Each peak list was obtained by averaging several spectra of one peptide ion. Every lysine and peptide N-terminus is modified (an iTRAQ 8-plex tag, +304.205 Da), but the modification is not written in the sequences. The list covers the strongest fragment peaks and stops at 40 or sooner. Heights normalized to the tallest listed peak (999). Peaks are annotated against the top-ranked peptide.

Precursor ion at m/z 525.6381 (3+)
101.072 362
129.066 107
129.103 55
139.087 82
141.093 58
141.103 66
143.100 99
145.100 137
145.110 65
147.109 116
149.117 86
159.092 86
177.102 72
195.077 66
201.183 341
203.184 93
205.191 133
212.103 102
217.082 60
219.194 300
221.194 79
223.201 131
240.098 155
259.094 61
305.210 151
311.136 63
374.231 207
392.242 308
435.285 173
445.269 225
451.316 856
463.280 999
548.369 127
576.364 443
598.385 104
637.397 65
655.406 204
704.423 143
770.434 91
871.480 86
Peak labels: Imm-Q 101.072, int TN(+0.98) 217.082, whole tag 305.210, b(1) 392.242, a(2) 435.285, b(2)-H2O 445.269, y(1) 451.316, b(2) 463.280, a(3) 548.369, b(3) 576.364, y(2) 598.385, y(3)-H2O 637.397, y(3) 655.406, b(4) 704.423, y(4) 770.434, y(5) 871.480
Sequence: SAIQTN(+0.98)GFK
Confidence: very high, 99%
Formula: C56[13C]14H115N17[15N]2O21
Theoretical neutral mass: 1573.8925 Da
Share of listed intensity explained: 61%
From protein: Cold shock-like protein CspE (cspE, P0A972)
Taxon: Escherichia coli

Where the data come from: The sample was sourced from Escherichia coli. Fragmentation: HCD.